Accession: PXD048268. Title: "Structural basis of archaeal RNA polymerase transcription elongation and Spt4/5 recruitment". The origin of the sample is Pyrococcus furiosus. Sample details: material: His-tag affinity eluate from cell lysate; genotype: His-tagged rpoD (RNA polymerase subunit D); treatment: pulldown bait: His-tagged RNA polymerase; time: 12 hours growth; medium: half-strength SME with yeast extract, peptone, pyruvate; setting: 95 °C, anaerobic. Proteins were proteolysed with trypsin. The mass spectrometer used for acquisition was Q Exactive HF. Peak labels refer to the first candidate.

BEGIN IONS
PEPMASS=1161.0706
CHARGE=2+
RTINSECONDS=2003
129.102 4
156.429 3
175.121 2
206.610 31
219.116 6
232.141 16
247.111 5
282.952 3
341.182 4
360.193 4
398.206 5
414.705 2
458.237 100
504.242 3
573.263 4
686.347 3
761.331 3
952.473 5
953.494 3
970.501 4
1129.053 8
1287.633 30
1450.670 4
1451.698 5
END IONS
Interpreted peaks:
175.121: y1
232.141: y2
458.237: y4
573.263: y5
686.347: y6
1287.633: y12
247.111: b2
360.193: b3
970.501: b9-CH4SO
219.116: a2
341.182: PDK internal
398.206: GPDK internal
504.242: PDKY internal
Likeliest peptide: M[+15.9949]VLNGPDKYPGANYVIDPEGR
Est. probability: 0.90
Also possible: none found
Molecular formula: C102H157N27O33S
Precursor mass error: +4.7 ppm
Intensity explained: 73%
Bond coverage: 8 of 20
Residues the ladder does not order: M1-V2, N4-Y9, P10-V15, P18-E19